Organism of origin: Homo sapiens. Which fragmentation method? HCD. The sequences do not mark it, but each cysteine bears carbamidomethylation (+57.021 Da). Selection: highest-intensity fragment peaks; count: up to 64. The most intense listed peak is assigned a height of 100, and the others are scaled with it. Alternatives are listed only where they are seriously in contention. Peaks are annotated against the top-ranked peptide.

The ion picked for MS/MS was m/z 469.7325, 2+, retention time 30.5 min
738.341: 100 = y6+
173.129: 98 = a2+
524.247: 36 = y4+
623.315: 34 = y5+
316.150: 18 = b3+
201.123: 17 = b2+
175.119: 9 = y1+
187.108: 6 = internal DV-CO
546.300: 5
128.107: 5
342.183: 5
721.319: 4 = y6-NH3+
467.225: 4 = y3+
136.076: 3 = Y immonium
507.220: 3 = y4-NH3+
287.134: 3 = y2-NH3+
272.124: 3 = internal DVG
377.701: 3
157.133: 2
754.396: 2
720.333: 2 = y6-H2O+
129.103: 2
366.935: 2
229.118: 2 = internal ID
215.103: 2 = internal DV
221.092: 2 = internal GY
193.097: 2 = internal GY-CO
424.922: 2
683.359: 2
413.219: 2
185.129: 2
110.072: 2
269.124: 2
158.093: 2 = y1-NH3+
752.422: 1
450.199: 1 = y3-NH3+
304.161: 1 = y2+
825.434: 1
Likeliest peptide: SIDVGYER
Probability correct: 0.99
Modified residues: none; Calculated mass: 937.4505 Da; Explained intensity: 90%; Bonds covered: 6 of 7; Protein match: Actin-related protein 3 (ACTR3, P61158); Position in protein: 268-275